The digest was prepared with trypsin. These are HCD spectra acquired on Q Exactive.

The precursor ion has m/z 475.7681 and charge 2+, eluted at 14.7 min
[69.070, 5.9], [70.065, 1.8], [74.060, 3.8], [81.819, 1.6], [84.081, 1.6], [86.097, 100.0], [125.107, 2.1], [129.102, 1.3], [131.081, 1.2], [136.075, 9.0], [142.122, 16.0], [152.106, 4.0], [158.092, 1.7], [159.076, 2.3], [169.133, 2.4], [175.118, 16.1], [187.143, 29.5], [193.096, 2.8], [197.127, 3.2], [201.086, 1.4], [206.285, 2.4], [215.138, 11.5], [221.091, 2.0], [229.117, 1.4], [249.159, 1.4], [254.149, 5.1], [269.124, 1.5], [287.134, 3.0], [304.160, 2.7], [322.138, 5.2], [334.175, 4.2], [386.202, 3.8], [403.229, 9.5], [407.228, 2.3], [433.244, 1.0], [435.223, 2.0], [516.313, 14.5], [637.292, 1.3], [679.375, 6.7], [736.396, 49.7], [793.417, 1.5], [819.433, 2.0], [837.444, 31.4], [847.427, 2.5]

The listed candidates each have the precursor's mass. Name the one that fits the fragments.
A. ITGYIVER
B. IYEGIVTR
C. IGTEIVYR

ITGYIVER, option A.

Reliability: firm
Interpreted peaks: 74.060 (imm(T)); 86.097 (imm(L/I)); 131.081 (TG-CO internal); 136.075 (imm(Y)); 158.092 (y1-NH3); 159.076 (TG internal); 175.118 (y1); 187.143 (a2); 193.096 (GY-CO internal); 197.127 (b2-H2O); 215.138 (b2); 221.091 (GY internal); 229.117 (VE internal); 254.149 (b3-H2O); 287.134 (y2-NH3); 304.160 (y2); 322.138 (TGY internal); 334.175 (GYI internal); 386.202 (y3-NH3); 403.229 (y3); 407.228 (a4); 433.244 (GYIV internal); 435.223 (b4); 516.313 (y4); 679.375 (y5); 736.396 (y6); 819.433 (y7-H2O); 837.444 (y7)